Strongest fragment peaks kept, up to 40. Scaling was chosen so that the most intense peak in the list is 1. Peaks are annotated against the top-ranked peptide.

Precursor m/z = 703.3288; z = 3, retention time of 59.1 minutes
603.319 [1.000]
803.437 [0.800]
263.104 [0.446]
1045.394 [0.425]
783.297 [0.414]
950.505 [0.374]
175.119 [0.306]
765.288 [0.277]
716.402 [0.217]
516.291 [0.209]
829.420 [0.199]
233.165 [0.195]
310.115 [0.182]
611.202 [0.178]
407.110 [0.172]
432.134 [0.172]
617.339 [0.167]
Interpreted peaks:
175.119: y1 +R
516.291: y4 +NIN
603.319: y5 +S
716.402: y6 +I
803.437: y7 +S
950.505: y8 +F
310.115: b3 +GDH
611.202: b6 +GED
783.297: b8 +TA
1045.394: b10 +FD
765.288: b8-H2O
263.104: internal-FD
Plausible peptides:
- GDHGEDTAFDLFSISNINR [confident]
Modifications: none
Molecular formula: C90H134N26O33
Calculated mass: 2106.9607 Da
Precursor mass error: +1.9 ppm
Explained intensity: 84%
Bonds covered: 10 of 18
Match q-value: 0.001
From protein: Thrombospondin-2 (Thbs2, D4A2G6)
Position in protein: 19-37
Measured neutral mass: 2106.965 Da
Order not shown by the fragments: G1-H3, G4-D6, T7-A8, F9-D10, N16-N18

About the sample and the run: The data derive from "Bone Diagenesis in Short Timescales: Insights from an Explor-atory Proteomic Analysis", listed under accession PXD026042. Taxon: Rattus rattus. Exploratory bottom-up proteomics of rat limb bones to see how post-mortem conditions affect bone protein decay over short forensic timescales. Whole carcasses and excised fleshed limbs were exposed on a plastic surface, and defleshed bones were buried in soil. Samples were retrieved at intervals over 28 weeks, with 0-week controls. Experimental condition: material: limb bone; extract: acid-insoluble guanidine hydrochloride extract. The protease here was trypsin. Spectrometer: Q Exactive HF.